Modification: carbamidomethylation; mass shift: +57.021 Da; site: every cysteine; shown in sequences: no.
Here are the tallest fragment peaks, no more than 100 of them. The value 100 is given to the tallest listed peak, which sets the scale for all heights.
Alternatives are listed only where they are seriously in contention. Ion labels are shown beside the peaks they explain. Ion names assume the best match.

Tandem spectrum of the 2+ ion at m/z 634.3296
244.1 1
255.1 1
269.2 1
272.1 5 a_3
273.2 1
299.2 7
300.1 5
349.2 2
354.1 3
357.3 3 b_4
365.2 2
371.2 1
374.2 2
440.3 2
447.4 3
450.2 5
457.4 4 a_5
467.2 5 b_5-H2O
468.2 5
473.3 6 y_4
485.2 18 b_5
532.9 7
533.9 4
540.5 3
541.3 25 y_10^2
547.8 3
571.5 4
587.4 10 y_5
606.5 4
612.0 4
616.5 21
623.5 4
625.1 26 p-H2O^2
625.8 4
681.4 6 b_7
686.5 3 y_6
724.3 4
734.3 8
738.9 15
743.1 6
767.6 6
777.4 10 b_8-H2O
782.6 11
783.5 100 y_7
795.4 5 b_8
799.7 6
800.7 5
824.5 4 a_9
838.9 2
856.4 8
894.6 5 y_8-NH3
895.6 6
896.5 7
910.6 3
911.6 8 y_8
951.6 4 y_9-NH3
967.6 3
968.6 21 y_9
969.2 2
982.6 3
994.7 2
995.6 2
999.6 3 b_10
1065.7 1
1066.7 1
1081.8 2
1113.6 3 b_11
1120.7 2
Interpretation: GEIGQPVNGFNK[Label:13C(6)15N(2)] - almost certain, 99%
Modified residues: a heavy SILAC label on K12
Protein: Pyruvate carboxylase (pycA, A0A0H3JRU9)
Protein positions: 918-929
Protein's organism: Staphylococcus aureus
Residues whose order the peaks leave open: G1-E2, G9-F10

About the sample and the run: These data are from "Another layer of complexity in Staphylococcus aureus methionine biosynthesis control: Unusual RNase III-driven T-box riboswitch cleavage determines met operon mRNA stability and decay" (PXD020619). The analysed material came from Staphylococcus aureus subsp. aureus str. Newman. The protease here was trypsin. MS2 resolution: low (0.5 m/z tolerance).